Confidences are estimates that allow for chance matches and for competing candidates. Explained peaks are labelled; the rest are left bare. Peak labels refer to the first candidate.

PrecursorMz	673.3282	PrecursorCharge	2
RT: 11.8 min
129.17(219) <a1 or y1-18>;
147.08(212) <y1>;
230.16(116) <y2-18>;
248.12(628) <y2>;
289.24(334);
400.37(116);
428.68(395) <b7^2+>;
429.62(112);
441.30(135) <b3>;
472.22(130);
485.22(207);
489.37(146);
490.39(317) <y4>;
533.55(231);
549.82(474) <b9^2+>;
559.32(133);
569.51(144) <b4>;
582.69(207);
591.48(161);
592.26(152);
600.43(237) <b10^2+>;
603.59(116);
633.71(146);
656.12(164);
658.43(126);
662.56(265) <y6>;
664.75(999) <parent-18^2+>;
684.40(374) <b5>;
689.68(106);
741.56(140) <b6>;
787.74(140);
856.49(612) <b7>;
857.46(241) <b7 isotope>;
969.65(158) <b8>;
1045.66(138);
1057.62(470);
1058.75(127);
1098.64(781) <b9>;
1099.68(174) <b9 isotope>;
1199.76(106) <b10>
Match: RFHQDGDLETK
Assignment confidence: confident, 99%
PTMs: none
Chemical formula: C57H88N18O20
Calculated monoisotopic mass: 1344.6422 Da
Order not shown by the fragments: R1-H3

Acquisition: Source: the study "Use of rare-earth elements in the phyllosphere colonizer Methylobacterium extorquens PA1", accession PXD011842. The sample under study is from Methylorubrum extorquens PA1. Conditions of this sample: strain: PA1; material: bacterial cells. The digest was prepared with trypsin. Instrument = Orbitrap Fusion; fragmentation = HCD. Fragment m/z values are accurate only to about 0.5.